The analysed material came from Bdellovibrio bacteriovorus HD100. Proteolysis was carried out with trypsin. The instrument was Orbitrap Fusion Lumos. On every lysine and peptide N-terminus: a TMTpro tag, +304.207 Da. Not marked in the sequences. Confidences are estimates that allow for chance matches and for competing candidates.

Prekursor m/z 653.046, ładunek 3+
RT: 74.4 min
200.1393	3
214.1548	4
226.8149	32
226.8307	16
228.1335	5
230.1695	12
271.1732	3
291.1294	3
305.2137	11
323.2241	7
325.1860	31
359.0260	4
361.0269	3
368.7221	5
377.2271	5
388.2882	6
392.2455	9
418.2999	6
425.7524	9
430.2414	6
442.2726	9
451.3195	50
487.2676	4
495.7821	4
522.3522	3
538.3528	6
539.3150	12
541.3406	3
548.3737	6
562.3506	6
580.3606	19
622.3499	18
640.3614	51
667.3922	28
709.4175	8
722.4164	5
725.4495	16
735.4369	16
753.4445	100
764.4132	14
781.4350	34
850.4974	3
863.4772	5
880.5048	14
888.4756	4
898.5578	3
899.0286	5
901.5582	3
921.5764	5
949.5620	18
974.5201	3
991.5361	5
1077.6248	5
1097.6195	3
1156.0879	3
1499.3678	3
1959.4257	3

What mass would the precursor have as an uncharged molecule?
1956.116 Da, the result of (m/z minus 1.00728) times 3.

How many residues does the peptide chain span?
12 residues in total.

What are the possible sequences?
SFTLPVQVNSEK, confident, 99%

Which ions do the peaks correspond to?
200.1393 VQ-CO internal; 228.1335 VQ internal; 305.2137 tag ion; 325.1860 PVQ internal; 392.2455 b1; 451.3195 y1; 495.7821 y6-H2O++; 539.3150 b2; 562.3506 y2-H2O; 580.3606 y2; 622.3499 b3-H2O; 640.3614 b3; 667.3922 y3; 725.4495 a4; 735.4369 b4-H2O; 753.4445 b4; 764.4132 y4-NH3; 781.4350 y4; 850.4974 b5; 863.4772 y5-NH3; 880.5048 y5; 921.5764 a6; 949.5620 b6; 991.5361 y6-NH3; 1077.6248 b7

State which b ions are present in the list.
b1, b2, b3, b4, b5, b6 and b7.

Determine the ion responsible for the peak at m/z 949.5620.
The peak at m/z 949.5620 is the ion b6, which here means the first 6 residues (SFTLPV), charge 1+.

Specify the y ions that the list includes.
y1, y2, y3, y4 and y5.